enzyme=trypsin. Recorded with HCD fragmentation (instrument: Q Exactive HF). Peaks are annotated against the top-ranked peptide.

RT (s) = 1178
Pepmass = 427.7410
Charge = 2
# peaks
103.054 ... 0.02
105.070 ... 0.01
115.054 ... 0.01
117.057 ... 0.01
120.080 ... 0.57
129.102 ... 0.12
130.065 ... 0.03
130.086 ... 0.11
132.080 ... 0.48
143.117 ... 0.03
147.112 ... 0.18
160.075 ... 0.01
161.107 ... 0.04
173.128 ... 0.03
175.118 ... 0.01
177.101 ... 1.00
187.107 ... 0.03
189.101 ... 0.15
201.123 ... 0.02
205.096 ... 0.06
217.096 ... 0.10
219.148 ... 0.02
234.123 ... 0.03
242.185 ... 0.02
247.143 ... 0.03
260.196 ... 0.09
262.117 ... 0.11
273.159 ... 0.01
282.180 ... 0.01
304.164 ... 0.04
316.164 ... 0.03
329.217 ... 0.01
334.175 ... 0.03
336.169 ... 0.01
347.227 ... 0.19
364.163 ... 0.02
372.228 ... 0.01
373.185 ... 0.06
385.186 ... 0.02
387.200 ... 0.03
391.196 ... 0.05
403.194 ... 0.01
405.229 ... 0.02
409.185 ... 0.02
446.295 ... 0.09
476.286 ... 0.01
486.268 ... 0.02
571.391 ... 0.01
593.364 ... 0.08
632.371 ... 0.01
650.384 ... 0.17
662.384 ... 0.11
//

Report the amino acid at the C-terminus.
That is lysine (K).

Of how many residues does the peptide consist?
Length: 7 residues.

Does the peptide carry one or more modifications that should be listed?
Yes, as follows: carbamidomethylation on the N-terminus.

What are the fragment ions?
| m/z | ion |
|---|---|
| 147.11 | y1 |
| 260.20 | y2 |
| 347.23 | y3 |
| 446.30 | y4 |
| 593.36 | y5 |
| 650.38 | y6 |
| 205.10 | b1 |
| 262.12 | b2 |
| 409.19 | b3 |
| 129.10 | y1-H2O |
| 130.09 | y1-NH3 |
| 242.19 | y2-H2O |
| 329.22 | y3-H2O |
| 632.37 | y6-H2O |
| 177.10 | a1 |
| 234.12 | a2 |
| 173.13 | internal SL-CO |
| 187.11 | internal VS |
| 201.12 | internal SL |
| 219.15 | internal FV-CO |
| 247.14 | internal FV |
| 304.16 | internal GFV |
| 316.16 | internal FVS-H2O |
| 334.18 | internal FVS |
| 391.20 | internal GFVS |
| 120.08 | immonium F |

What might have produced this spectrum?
{"(+57.02)-FGFVSLK": "90%"}

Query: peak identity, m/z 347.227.
The identity of the m/z 347.227 peak is y3: the last 3 residues (SLK), charge 1+.

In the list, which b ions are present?
b1, b2 and b3.